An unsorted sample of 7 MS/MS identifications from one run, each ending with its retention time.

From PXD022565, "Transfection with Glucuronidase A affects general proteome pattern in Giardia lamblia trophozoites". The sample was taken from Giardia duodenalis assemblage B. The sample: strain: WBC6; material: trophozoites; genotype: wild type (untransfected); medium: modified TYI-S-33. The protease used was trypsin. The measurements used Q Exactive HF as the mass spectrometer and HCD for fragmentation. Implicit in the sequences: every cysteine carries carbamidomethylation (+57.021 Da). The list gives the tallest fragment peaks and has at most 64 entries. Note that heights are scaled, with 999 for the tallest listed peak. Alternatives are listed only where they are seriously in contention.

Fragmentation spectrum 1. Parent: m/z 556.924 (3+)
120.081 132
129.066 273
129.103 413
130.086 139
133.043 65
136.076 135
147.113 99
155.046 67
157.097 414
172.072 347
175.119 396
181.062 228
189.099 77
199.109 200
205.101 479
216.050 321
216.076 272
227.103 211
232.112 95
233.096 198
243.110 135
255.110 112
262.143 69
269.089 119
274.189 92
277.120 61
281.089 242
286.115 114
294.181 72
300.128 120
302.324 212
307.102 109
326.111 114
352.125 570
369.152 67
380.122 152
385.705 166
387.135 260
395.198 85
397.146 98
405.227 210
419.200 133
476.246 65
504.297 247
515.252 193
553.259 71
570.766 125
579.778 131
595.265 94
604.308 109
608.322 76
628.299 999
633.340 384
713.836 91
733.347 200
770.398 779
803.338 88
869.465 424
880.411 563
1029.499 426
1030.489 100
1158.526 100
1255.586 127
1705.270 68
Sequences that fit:
1) AGNGNPECVHEVMVR: 0.99
Explained peaks:
120.081 132 ?
129.066 273 b2
129.103 413 ?
130.086 139 ?
133.043 65 imm. C(cam)
136.076 135 ?
147.113 99 ?
155.046 67 ?
157.097 414 ?
172.072 347 int. GN
175.119 396 y1
181.062 228 ?
189.099 77 ?
199.109 200 int. PE-CO
205.101 479 ?
216.050 321 ?
216.076 272 ?
227.103 211 int. PE
232.112 95 ?
233.096 198 ?
243.110 135 b3
255.110 112 ?
262.143 69 ?
269.089 119 ?
274.189 92 y2
277.120 61 ?
281.089 242 ?
286.115 114 int. NGN
294.181 72 ?
300.128 120 b4
302.324 212 ?
307.102 109 ?
326.111 114 ?
352.125 570 ?
369.152 67 ?
380.122 152 ?
385.705 166 y6++
387.135 260 int. PEC
395.198 85 ?
397.146 98 b5-NH3
405.227 210 y3
419.200 133 ?
476.246 65 ?
504.297 247 y4
515.252 193 y8++
553.259 71 ?
570.766 125 y9-H2O++
579.778 131 y9++
595.265 94 ?
604.308 109 ?
608.322 76 ?
628.299 999 y10++
633.340 384 y5
713.836 91 y12++
733.347 200 ?
770.398 779 y6
803.338 88 ?
869.465 424 y7
880.411 563 ?
1029.499 426 y8
1030.489 100 ?
1158.526 100 y9
1255.586 127 y10
1705.270 68 ?
Recorded at 22.3 min

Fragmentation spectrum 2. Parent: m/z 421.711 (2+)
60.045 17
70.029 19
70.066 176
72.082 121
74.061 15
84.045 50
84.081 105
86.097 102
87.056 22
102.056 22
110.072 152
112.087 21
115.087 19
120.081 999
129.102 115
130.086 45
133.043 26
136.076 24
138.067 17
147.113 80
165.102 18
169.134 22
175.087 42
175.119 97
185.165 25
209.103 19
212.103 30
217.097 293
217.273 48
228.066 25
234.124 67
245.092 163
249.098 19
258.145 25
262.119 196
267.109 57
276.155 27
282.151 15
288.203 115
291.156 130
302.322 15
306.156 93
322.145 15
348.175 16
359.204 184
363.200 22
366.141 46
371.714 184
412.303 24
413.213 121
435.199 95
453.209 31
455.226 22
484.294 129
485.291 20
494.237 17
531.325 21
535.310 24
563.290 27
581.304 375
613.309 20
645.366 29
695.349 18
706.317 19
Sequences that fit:
1) FNPAHEK: 0.99
Explained peaks:
60.045 17 ?
70.029 19 ?
70.066 176 imm. P
72.082 121 ?
74.061 15 ?
84.045 50 imm. E-H2O
84.081 105 imm. K-NH3
86.097 102 ?
87.056 22 imm. N
102.056 22 imm. E
110.072 152 imm. H
112.087 21 ?
115.087 19 ?
120.081 999 imm. F
129.102 115 y1-H2O
130.086 45 y1-NH3
133.043 26 ?
136.076 24 ?
138.067 17 ?
147.113 80 y1
165.102 18 ?
169.134 22 ?
175.087 42 ?
175.119 97 ?
185.165 25 ?
209.103 19 int. AH
212.103 30 int. NP
217.097 293 ?
217.273 48 ?
228.066 25 ?
234.124 67 a2
245.092 163 b2-NH3
249.098 19 int. HE-H2O
258.145 25 y2-H2O
262.119 196 b2
267.109 57 int. HE
276.155 27 y2
282.151 15 y5-H2O++
288.203 115 ?
291.156 130 y5++
302.322 15 ?
306.156 93 int. PAH
322.145 15 ?
348.175 16 y6++
359.204 184 ?
363.200 22 ?
366.141 46 ?
371.714 184 ?
412.303 24 ?
413.213 121 y3
435.199 95 int. PAHE
453.209 31 ?
455.226 22 ?
484.294 129 ?
485.291 20 ?
494.237 17 ?
531.325 21 ?
535.310 24 ?
563.290 27 y5-H2O
581.304 375 y5
613.309 20 ?
645.366 29 ?
695.349 18 y6
706.317 19 ?
Recorded at 12.1 min

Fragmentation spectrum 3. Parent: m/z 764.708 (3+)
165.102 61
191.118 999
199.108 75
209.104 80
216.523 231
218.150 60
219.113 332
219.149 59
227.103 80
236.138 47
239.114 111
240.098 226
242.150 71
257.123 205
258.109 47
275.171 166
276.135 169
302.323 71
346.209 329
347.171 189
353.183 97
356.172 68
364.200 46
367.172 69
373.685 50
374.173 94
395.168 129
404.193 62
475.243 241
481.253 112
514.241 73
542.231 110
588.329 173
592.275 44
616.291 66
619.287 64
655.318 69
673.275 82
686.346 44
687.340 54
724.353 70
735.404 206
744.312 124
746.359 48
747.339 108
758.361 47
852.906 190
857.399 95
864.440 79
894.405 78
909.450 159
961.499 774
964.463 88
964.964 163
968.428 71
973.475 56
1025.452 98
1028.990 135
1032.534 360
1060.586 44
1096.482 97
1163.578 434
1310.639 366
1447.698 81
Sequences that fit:
1) AFQQLGEAHFMAPEFIEAGAK: 0.99
Explained peaks:
165.102 61 ?
191.118 999 a2
199.108 75 int. PE-CO
209.104 80 int. AH
216.523 231 ?
218.150 60 y2
219.113 332 b2
219.149 59 ?
227.103 80 int. PE
236.138 47 ?
239.114 111 ?
240.098 226 int. GEA-H2O
242.150 71 int. QL
257.123 205 int. QQ
258.109 47 int. GEA
275.171 166 y3
276.135 169 int. FQ
302.323 71 ?
346.209 329 y4
347.171 189 b3
353.183 97 ?
356.172 68 int. AHF
364.200 46 ?
367.172 69 ?
373.685 50 ?
374.173 94 int. PEF
395.168 129 int. GEAH
404.193 62 int. FQQ
475.243 241 ?
481.253 112 y9++
514.241 73 ?
542.231 110 ?
588.329 173 y6
592.275 44 ?
616.291 66 ?
619.287 64 ?
655.318 69 ?
673.275 82 ?
686.346 44 ?
687.340 54 ?
724.353 70 y13++
735.404 206 y7
744.312 124 ?
746.359 48 ?
747.339 108 ?
758.361 47 ?
852.906 190 ?
857.399 95 ?
864.440 79 y8
894.405 78 ?
909.450 159 ?
961.499 774 y9
964.463 88 b9-H2O
964.964 163 ?
968.428 71 ?
973.475 56 y18++
1025.452 98 ?
1028.990 135 b19-H2O++
1032.534 360 y10
1060.586 44 ?
1096.482 97 ?
1163.578 434 y11
1310.639 366 y12
1447.698 81 y13
Recorded at 46.5 min

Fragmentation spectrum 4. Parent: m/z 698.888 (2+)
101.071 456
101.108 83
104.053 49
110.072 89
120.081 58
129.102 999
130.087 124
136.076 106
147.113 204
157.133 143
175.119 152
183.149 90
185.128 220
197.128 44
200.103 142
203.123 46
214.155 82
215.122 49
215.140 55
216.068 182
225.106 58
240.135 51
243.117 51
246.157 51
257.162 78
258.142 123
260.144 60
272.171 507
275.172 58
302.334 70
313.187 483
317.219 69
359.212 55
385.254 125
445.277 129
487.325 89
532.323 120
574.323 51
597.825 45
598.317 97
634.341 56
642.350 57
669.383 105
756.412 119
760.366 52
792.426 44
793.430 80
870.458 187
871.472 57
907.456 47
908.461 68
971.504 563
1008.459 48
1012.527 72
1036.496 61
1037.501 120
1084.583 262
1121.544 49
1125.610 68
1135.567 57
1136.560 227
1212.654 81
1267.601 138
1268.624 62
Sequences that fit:
1) IAQITNSHFIPR: 0.99
Explained peaks:
101.071 456 imm. Q
101.108 83 ?
104.053 49 ?
110.072 89 imm. H
120.081 58 imm. F
129.102 999 ?
130.087 124 ?
136.076 106 ?
147.113 204 ?
157.133 143 a2
175.119 152 y1
183.149 90 ?
185.128 220 b2
197.128 44 int. IT-H2O
200.103 142 int. AQ
203.123 46 ?
214.155 82 ?
215.122 49 ?
215.140 55 int. IT
216.068 182 ?
225.106 58 ?
240.135 51 ?
243.117 51 ?
246.157 51 ?
257.162 78 ?
258.142 123 ?
260.144 60 ?
272.171 507 y2
275.172 58 ?
302.334 70 ?
313.187 483 b3
317.219 69 ?
359.212 55 ?
385.254 125 y3
445.277 129 ?
487.325 89 ?
532.323 120 y4
574.323 51 ?
597.825 45 y10-H2O++
598.317 97 y10-NH3++
634.341 56 ?
642.350 57 y11++
669.383 105 y5
756.412 119 y6
760.366 52 ?
792.426 44 ?
793.430 80 ?
870.458 187 y7
871.472 57 ?
907.456 47 ?
908.461 68 ?
971.504 563 y8
1008.459 48 ?
1012.527 72 b9
1036.496 61 ?
1037.501 120 ?
1084.583 262 y9
1121.544 49 ?
1125.610 68 b10
1135.567 57 ?
1136.560 227 ?
1212.654 81 y10
1267.601 138 ?
1268.624 62 ?
Probably mixed in: KMVEDFAEGLQK, charge 2, m/z 697.85; its peaks: y1 147.113, b2 260.144, y2 275.172, b3 359.212, y4 445.277, y5 574.323, y7 792.426, y8 907.456, y9 1036.496, y10 1135.567
Recorded at 29.9 min

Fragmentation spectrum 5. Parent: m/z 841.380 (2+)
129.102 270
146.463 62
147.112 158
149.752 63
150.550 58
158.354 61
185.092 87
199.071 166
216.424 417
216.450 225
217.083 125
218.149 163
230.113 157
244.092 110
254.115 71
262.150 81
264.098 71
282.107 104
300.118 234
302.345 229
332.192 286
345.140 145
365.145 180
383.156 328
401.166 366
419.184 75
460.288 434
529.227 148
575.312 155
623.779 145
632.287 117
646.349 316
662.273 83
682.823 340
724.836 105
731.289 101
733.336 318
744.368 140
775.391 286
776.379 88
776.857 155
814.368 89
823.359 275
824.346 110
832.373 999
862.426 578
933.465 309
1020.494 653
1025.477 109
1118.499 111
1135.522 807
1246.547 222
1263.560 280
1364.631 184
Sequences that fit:
1) ESTTQDSASEADKNAK: 0.99
Explained peaks:
129.102 270 y1-H2O
146.463 62 ?
147.112 158 y1
149.752 63 ?
150.550 58 ?
158.354 61 ?
185.092 87 ?
199.071 166 b2-H2O
216.424 417 ?
216.450 225 ?
217.083 125 b2
218.149 163 y2
230.113 157 int. TQ
244.092 110 int. QD
254.115 71 ?
262.150 81 ?
264.098 71 ?
282.107 104 ?
300.118 234 b3-H2O
302.345 229 ?
332.192 286 y3
345.140 145 int. TQD
365.145 180 ?
383.156 328 ?
401.166 366 b4-H2O
419.184 75 b4
460.288 434 y4
529.227 148 b5-H2O
575.312 155 y5
623.779 145 y12-NH3++
632.287 117 y12++
646.349 316 y6
662.273 83 b6
682.823 340 y13++
724.836 105 y14-NH3++
731.289 101 b7-H2O
733.336 318 y14++
744.368 140 ?
775.391 286 y7
776.379 88 ?
776.857 155 y15++
814.368 89 ?
823.359 275 ?
824.346 110 ?
832.373 999 precursor-H2O++
862.426 578 y8
933.465 309 y9
1020.494 653 y10
1025.477 109 ?
1118.499 111 y11-NH3
1135.522 807 y11
1246.547 222 y12-NH3
1263.560 280 y12
1364.631 184 y13
Recorded at 11.8 min

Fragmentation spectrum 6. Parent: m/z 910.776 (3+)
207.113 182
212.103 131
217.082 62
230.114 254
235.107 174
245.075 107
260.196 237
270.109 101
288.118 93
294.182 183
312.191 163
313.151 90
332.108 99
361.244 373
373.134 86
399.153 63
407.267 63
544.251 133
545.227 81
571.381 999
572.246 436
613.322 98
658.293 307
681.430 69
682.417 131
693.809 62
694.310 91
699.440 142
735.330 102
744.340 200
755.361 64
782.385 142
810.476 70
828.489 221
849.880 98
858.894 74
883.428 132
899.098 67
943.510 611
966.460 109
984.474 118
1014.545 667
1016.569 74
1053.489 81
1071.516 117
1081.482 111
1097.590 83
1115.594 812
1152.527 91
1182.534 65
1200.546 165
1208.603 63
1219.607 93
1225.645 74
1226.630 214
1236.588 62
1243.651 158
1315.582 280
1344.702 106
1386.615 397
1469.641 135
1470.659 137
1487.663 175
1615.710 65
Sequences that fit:
1) YAAEHPLTTSEDATQTADEQPLTIK: 0.99
Explained peaks:
207.113 182 a2
212.103 131 int. TQ-H2O
217.082 62 int. SE
230.114 254 int. TQ
235.107 174 b2
245.075 107 int. ED
260.196 237 y2
270.109 101 int. DAT-H2O
288.118 93 int. DAT
294.182 183 int. PLT-H2O
312.191 163 int. PLT
313.151 90 ?
332.108 99 int. SED
361.244 373 y3
373.134 86 int. DEQ
399.153 63 ?
407.267 63 ?
544.251 133 a5
545.227 81 ?
571.381 999 y5
572.246 436 b5
613.322 98 y11-H2O++
658.293 307 b12++
681.430 69 y6-H2O
682.417 131 y6-NH3
693.809 62 b13++
694.310 91 b13++ isotope
699.440 142 y6
735.330 102 b14-H2O++
744.340 200 b14++
755.361 64 ?
782.385 142 b7
810.476 70 y7-H2O
828.489 221 y7
849.880 98 b16-H2O++
858.894 74 b16++
883.428 132 b8
899.098 67 ?
943.510 611 y8
966.460 109 b9-H2O
984.474 118 b9
1014.545 667 y9
1016.569 74 ?
1053.489 81 b10-H2O
1071.516 117 b10
1081.482 111 ?
1097.590 83 y10-H2O
1115.594 812 y10
1152.527 91 ?
1182.534 65 b11-H2O
1200.546 165 b11
1208.603 63 ?
1219.607 93 ?
1225.645 74 y11-H2O
1226.630 214 y11-NH3
1236.588 62 ?
1243.651 158 y11
1315.582 280 b12
1344.702 106 y12
1386.615 397 b13
1469.641 135 b14-H2O
1470.659 137 ?
1487.663 175 b14
1615.710 65 b15
Recorded at 32.9 min

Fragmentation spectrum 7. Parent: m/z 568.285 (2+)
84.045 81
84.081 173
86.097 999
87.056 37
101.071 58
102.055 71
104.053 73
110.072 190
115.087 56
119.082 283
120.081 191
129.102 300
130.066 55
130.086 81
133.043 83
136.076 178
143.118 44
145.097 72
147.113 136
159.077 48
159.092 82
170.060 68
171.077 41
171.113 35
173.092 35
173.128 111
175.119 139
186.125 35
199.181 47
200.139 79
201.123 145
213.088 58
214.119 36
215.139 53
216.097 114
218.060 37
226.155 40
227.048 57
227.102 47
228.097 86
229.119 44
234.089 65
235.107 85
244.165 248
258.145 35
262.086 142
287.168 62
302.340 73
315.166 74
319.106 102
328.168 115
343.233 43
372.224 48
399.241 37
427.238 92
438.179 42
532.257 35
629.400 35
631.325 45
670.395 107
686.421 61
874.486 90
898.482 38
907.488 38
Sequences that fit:
1) TCGFPMVVPK: 0.99
Explained peaks:
84.045 81 ?
84.081 173 imm. K-NH3
86.097 999 ?
87.056 37 ?
101.071 58 ?
102.055 71 ?
104.053 73 imm. M
110.072 190 ?
115.087 56 ?
119.082 283 ?
120.081 191 imm. F
129.102 300 y1-H2O
130.066 55 ?
130.086 81 y1-NH3
133.043 83 imm. C(cam)
136.076 178 ?
143.118 44 ?
145.097 72 ?
147.113 136 y1
159.077 48 ?
159.092 82 ?
170.060 68 ?
171.077 41 ?
171.113 35 ?
173.092 35 ?
173.128 111 ?
175.119 139 ?
186.125 35 ?
199.181 47 ?
200.139 79 ?
201.123 145 ?
213.088 58 ?
214.119 36 ?
215.139 53 ?
216.097 114 ?
218.060 37 ?
226.155 40 y2-H2O
227.048 57 ?
227.102 47 ?
228.097 86 ?
229.119 44 ?
234.089 65 a2
235.107 85 ?
244.165 248 y2
258.145 35 ?
262.086 142 b2
287.168 62 ?
302.340 73 ?
315.166 74 ?
319.106 102 b3
328.168 115 int. PMV
343.233 43 y3
372.224 48 ?
399.241 37 ?
427.238 92 int. PMVV
438.179 42 ?
532.257 35 ?
629.400 35 ?
631.325 45 ?
670.395 107 y6
686.421 61 ?
874.486 90 y8
898.482 38 ?
907.488 38 ?
Recorded at 36.8 min